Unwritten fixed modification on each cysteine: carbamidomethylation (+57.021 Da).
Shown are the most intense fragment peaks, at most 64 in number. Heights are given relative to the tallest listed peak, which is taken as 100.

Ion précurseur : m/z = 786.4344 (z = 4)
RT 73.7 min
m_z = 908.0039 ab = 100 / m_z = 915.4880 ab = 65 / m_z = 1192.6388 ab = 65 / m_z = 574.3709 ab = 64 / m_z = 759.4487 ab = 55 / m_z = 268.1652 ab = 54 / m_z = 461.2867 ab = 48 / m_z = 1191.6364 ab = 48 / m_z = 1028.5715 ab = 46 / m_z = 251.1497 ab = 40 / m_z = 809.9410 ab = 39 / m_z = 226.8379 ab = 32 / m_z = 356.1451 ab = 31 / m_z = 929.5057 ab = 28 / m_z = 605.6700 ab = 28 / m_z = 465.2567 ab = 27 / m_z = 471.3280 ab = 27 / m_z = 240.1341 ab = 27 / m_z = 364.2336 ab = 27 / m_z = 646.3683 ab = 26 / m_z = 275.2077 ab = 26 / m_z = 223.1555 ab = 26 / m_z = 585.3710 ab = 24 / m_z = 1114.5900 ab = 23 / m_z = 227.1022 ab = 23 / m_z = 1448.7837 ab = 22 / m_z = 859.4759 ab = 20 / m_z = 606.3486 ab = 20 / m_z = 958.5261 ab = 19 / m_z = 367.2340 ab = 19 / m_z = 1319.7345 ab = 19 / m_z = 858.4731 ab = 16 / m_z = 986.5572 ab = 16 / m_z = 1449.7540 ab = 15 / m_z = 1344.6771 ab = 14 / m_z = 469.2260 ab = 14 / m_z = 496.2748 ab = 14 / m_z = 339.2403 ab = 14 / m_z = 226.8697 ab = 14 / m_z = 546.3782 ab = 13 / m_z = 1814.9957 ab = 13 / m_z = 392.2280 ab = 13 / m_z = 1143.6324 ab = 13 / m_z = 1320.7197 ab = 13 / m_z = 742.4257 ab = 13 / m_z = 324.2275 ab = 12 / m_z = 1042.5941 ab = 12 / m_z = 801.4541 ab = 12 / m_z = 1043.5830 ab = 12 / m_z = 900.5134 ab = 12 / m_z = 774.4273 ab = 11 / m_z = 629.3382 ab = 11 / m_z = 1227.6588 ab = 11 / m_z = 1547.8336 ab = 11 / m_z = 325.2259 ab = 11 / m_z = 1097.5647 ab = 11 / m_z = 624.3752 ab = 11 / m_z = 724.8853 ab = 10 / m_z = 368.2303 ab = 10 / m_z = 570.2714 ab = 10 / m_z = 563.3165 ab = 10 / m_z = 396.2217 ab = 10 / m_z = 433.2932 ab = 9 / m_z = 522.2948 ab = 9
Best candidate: ANPILHIPEELTPVAVEKYLGGTDNPVKK
Posterior probability: 99%
Also possible: none close
Modified residues: none | Formula: C143H232N36O43 | Precursor mass error: +0.3 ppm | Share of listed intensity explained: 79% | Backbone bonds with an ion: 20 of 28 | Protein match: Carboxylic ester hydrolase (LOC100050685, A0A9L0SFT5) | Position in protein: 371-399 | Species: Equus caballus | Measured neutral mass: 3141.708 Da | Residues the ladder does not order: A1-N2, P3-I4, L5-H6, P8-E10, T23-D24, P26-V27
Peak assignments:
275.2077 y2
471.3280 y4
585.3710 y5
801.4541 y7
858.4731 y8
915.4880 y9
1028.5715 y10
1191.6364 y11
1319.7345 y12
1448.7837 y13
724.8853 y13^2+
1547.8336 y14
774.4273 y14^2+
809.9410 y15^2+
859.4759 y16^2+
1814.9957 y17
908.0039 y17^2+
605.6700 y17^3+
958.5261 y18^2+
1192.6388 y22^2+
986.5572 y27^3+
396.2217 b4
646.3683 b6
759.4487 b7
1114.5900 b10
1227.6588 b11
629.3382 b6-NH3
742.4257 b7-NH3
1097.5647 b10-NH3
368.2303 a4
223.1555 internal LH-CO
227.1022 internal PE
251.1497 internal LH
268.1652 internal PVA
324.2275 internal PIL
325.2259 internal PVK
356.1451 internal PEE
364.2336 internal ILH
367.2340 internal PVAV
461.2867 internal PILH
469.2260 internal IPEE
496.2748 internal PVAVE
574.3709 internal PILHI
624.3752 internal PVAVEK

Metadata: Organism of origin: Equus caballus. Recorded for this sample: health: non-pregnant; time: day 14 post-ovulation. Proteolysis: trypsin. Fragmentation method: HCD.